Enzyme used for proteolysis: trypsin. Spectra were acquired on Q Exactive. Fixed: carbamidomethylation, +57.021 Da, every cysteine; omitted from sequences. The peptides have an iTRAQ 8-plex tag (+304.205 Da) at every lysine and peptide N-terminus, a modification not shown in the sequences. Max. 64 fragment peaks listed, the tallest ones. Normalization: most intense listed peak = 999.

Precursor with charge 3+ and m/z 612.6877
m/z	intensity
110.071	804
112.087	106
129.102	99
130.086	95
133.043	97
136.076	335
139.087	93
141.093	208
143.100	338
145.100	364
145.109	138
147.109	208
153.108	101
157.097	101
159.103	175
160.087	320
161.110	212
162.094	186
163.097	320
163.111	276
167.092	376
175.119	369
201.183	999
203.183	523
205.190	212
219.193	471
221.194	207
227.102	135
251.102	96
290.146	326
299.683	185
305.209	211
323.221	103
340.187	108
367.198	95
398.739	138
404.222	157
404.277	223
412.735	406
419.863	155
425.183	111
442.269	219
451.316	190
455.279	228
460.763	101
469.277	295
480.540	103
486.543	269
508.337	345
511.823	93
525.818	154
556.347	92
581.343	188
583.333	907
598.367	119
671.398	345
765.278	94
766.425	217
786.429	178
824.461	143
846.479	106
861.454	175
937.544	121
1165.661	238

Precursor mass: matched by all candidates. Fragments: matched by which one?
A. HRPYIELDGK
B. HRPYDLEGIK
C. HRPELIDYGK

It is C, HRPELIDYGK.

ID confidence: firm
Annotated peaks: H immonium = 110.071, R-NH3 immonium = 112.087, Y immonium = 136.076, tag ion = 305.209, internal-PEL = 340.187, b4-NH3++ = 404.222, b4++ = 412.735, b1+ = 442.269, y1+ = 451.316, b5-NH3++ = 460.763, b5++ = 469.277, y2+ = 508.337, b6++ = 525.818, b2-NH3+ = 581.343, b7++ = 583.333, b2+ = 598.367, y3+ = 671.398, y4+ = 786.429, b4+ = 824.461, b5+ = 937.544, b7+ = 1165.661